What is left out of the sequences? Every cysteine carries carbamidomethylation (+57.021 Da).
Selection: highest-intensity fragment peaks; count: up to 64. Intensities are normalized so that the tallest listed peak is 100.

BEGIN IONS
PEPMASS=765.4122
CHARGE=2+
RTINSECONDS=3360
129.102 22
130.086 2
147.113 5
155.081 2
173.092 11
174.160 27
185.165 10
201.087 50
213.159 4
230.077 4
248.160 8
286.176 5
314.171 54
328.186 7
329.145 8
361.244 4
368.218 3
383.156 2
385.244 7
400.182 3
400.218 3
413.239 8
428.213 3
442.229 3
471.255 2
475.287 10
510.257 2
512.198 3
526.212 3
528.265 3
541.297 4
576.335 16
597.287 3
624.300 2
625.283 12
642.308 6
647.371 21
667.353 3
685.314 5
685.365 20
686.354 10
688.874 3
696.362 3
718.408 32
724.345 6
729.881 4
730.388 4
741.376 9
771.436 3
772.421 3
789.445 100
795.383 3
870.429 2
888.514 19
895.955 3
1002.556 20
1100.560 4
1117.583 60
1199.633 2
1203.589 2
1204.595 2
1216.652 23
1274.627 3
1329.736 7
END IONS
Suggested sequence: AELVN(deam)NVAAATNLTK, 99%
Modifications: deamidation on N5 | Chemical formula: C65H112N18O24 | Mass error: +0.1 ppm | Intensity explained: 84% | Cleavages seen: 13 of 14 | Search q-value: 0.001 | Precursor neutral mass: 1528.810 Da | Residues the ladder does not order: A1-E2
Peak assignments:
y1 147.11
y2 248.16
y3 361.24
y4 475.29
y5 576.34
y6 647.37
y7 718.41
y8 789.45
y9 888.51
y10 1002.56
y11 1117.58
y12 1216.65
y13 1329.74
b2 201.09
b3 314.17
b4 413.24
b5 528.27
b6 642.31
b7 741.38
y1-H2O 129.10
y1-NH3 130.09
y8-H2O 771.44
y8-NH3 772.42
y11-NH3 1100.56
y12-NH3 1199.63
b5-H2O 510.26
b6-H2O 624.30
b6-NH3 625.28
b7-NH3 724.35
b8-NH3 795.38
a2 173.09
a3 286.18
a4 385.24
internal LV-CO 185.17
internal LV 213.16
internal N(deam)N 230.08
internal LVN(deam) 328.19
internal VN(deam)N 329.15
internal N(deam)NVA 400.18
internal ATNL 400.22
internal VN(deam)NV 428.21
internal LVN(deam)N 442.23

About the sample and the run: Sample details: organism: Lactiplantibacillus plantarum; strain: PCM 2675; material: extracellular vesicles; medium: MRS agar. The digest was prepared with trypsin. These spectra were measured on Q Exactive HF.